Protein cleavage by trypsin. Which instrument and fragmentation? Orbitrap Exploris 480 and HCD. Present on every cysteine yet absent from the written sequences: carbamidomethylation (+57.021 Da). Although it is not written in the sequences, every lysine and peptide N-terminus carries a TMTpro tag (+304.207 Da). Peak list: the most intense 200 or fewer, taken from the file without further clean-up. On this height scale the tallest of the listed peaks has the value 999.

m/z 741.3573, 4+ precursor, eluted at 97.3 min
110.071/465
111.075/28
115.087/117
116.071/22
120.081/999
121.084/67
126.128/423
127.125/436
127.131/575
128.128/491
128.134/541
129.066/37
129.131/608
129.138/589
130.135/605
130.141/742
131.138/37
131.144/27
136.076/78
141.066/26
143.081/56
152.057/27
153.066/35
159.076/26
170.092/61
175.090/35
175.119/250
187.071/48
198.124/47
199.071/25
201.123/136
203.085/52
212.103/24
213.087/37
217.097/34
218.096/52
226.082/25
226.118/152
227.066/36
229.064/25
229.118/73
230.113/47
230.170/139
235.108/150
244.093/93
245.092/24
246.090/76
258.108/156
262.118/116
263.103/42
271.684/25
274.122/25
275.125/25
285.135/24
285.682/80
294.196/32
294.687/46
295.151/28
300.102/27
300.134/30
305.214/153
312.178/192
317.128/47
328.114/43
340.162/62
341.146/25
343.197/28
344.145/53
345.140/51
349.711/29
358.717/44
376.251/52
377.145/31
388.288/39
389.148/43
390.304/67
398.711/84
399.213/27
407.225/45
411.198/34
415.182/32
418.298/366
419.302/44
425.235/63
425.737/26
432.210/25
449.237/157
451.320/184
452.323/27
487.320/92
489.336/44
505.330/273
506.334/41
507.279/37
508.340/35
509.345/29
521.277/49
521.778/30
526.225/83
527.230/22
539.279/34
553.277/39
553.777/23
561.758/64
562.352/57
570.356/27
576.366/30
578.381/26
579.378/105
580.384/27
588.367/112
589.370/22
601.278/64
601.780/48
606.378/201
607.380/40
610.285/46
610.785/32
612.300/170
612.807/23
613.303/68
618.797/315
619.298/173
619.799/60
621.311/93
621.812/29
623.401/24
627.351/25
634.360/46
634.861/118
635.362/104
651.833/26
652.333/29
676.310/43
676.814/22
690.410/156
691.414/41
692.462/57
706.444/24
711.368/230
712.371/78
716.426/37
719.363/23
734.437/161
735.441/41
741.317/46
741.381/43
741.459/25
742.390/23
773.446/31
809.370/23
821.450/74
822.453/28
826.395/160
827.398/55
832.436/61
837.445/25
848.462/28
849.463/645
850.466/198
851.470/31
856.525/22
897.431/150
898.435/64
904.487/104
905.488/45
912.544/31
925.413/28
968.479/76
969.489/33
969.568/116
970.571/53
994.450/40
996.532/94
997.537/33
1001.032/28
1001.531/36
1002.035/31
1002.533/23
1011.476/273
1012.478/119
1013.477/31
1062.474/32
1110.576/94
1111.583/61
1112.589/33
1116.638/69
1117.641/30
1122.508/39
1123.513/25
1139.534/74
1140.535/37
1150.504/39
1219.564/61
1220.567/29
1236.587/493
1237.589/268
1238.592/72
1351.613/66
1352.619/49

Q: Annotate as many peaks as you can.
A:
y1 +R 175.119
y2 +H 312.178
y3 +H 449.237
y4 +Y 612.300
y5 +V 711.368
y6 +D 826.395
y7 +A 897.431
y8 +N 1011.476
y9 +Q 1139.534
y10 +P 1236.587
y10++ 618.797
y11 +D 1351.613
y11++ 676.310
b1 +L 418.298
b2 +S 505.330
b3 +T 606.378
b4 +Q 734.437
b5 +D 849.463
b6 +F 996.532
b7 +N 1110.576
y2-NH3 295.151
y3-NH3 432.210
y6-NH3 809.370
y8-NH3 994.450
y9-NH3 1122.508
y9-NH3++ 561.758
y10-NH3 1219.564
y10-NH3++ 610.285
b2-H2O 487.320
b3-H2O 588.367
b4-H2O 716.426
b5-NH3 832.436
a1 390.304
a3 578.381
a4 706.444
internal AA-CO 115.087
internal AA 143.081
internal AD-CO 159.076
internal MA-CO 175.090
internal AD 187.071
internal PQ-CO 198.124
internal DI-CO 201.123
internal MA 203.085
internal TQ-H2O 212.103
internal DP 213.087
internal NM-CO 218.096
internal PQ 226.118
internal DI 229.118
internal TQ 230.113
internal DF-CO 235.108
internal QD 244.093
internal NM 246.090
internal AAD 258.108
internal FN 262.118
internal DF 263.103
internal MAA 274.122
internal HH 275.125
internal NMA 317.128
internal PQN 340.162
internal DPQ 341.146
internal DID 344.145
internal TQD 345.140
internal DFN 377.145
internal MAAD 389.148
internal PQNA 411.198
internal ADID 415.182
internal PQNAD 526.225
imm H 110.071
imm F 120.081
imm Y 136.076
whole tag 305.214
reporter 126.128
reporter 127.125
reporter 127.131
reporter 128.128
reporter 128.134
reporter 129.131
reporter 129.138
reporter 130.135
reporter 130.141
reporter 131.138
reporter 131.144
imm H 13C 111.075
imm F 13C 121.084
b1 13C 419.302
b2 13C 506.334
internal PQNAD 13C 527.230
b3-H2O 13C 589.370
b3 13C 607.380
y10-NH3++ 13C 610.785
y4 13C 613.303
y10++ 13C 619.298
y10++ 13C2 619.799
y11++ 13C 676.814
y5 13C 712.371
b4 13C 735.441
y6 13C 827.398
b5 13C 850.466
b5 13C2 851.470
y7 13C 898.435
b6 13C 997.537
y8 13C 1012.478
y8 13C2 1013.477
b7 13C 1111.583
b7 13C2 1112.589
y9-NH3 13C 1123.513
y9 13C 1140.535
y10-NH3 13C 1220.567
y10 13C 1237.589
y10 13C2 1238.592
y11 13C 1352.619

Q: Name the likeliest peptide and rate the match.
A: LSTQDFNMAADIDPQNADVYHHR
How sure: 0.99

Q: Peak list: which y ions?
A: y1, y2, y3, y4, y5, y6, y7, y8, y9, y10 and y11.